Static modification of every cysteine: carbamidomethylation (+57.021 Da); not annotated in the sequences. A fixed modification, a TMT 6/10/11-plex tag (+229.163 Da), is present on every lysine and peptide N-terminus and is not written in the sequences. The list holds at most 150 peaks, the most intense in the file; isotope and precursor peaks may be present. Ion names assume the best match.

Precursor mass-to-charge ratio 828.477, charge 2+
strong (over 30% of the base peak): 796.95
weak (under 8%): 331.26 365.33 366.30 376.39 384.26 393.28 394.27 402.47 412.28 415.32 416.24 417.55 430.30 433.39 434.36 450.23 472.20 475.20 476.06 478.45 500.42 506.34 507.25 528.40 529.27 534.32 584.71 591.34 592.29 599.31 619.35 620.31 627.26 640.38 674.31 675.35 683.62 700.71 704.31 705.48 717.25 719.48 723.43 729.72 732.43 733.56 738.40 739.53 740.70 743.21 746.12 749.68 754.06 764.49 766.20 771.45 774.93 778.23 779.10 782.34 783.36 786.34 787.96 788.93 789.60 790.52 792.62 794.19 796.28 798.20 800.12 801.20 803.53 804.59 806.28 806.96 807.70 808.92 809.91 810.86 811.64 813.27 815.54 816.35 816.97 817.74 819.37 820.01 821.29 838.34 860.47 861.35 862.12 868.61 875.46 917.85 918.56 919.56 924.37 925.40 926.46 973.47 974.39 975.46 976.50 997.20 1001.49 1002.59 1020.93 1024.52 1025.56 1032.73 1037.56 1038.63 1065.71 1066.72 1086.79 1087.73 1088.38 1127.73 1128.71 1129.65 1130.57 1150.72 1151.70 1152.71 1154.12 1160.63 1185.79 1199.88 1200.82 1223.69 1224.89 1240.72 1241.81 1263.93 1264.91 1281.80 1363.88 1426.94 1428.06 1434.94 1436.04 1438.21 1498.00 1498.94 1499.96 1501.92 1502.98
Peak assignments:
y7: 924.37
b1 +Y: 393.28
b2 +I: 506.34
b3 +I: 619.35
b4 +I: 732.43
b1 iso1: 394.27
b2 iso1: 507.25
Potential peptides:
1) YIIIGEM(ox)GTGK (good)
Molecular formula: C69[13C]8H128N14[15N]2O21S | Calculated monoisotopic mass: 1654.9370 Da | Taxon: Paratrimastix pyriformis | Precursor neutral mass: 1654.939 Da | Order not shown by the fragments: G5-K11

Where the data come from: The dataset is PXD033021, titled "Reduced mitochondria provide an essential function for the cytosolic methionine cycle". This one is from Paratrimastix pyriformis. Recorded for this sample: material: cells; tmt channels: differential centrifugation subcellular fractions (LOPIT). Digest: trypsin. Mass spectrometer Orbitrap Fusion, fragmentation CID. Fragment tolerance: 0.5 m/z.